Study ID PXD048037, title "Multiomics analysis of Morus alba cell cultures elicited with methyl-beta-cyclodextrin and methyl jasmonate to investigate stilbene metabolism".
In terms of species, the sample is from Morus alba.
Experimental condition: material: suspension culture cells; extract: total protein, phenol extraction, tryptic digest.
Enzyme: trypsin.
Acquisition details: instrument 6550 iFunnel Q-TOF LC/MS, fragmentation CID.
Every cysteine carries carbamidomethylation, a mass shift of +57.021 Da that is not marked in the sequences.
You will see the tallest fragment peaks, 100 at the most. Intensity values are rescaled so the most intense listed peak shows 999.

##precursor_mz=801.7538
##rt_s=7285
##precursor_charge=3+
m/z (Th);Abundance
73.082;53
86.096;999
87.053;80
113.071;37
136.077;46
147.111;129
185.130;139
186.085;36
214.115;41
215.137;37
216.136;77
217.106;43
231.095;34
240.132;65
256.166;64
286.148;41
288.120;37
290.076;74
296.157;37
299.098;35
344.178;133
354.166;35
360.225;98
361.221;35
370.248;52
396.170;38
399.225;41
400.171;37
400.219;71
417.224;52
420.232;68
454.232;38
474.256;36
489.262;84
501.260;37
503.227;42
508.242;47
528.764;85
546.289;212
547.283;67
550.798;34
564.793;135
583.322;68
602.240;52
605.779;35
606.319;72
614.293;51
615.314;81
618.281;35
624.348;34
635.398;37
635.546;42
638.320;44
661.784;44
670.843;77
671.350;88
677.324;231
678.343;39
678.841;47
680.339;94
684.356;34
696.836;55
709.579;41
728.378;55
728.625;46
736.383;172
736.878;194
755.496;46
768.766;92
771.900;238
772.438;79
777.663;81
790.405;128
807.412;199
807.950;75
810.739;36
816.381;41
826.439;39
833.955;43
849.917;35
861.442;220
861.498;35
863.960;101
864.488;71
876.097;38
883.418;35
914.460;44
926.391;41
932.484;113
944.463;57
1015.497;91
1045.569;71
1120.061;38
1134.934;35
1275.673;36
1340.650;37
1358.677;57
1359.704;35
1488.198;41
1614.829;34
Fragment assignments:
147.11 y1+
360.23 y3+
489.26 y4+
546.29 y5+
677.32 y6+
790.41 y7+
861.44 y8+
932.48 y9+
1045.57 y10+
1275.67 y12+
638.32 y12++
944.46 b9+
1015.50 b10+
1358.68 b13+
914.46 y9-H2O+
240.13 b3-H2O+
684.36 b7-H2O+
1340.65 b13-H2O+
256.17 internal LAA
288.12 internal GET
344.18 internal ITE
400.22 internal NAIT
86.10 imm(L/I)
Potential peptides: {"LSGETTIQNAITELAAIMGENVK": "99%"}
Mods: none | Chemical formula: C102H175N27O37S | Bonds covered: 12 of 22 | Protein match: Elongation factor Ts, mitochondrial (EFTS, W9S906)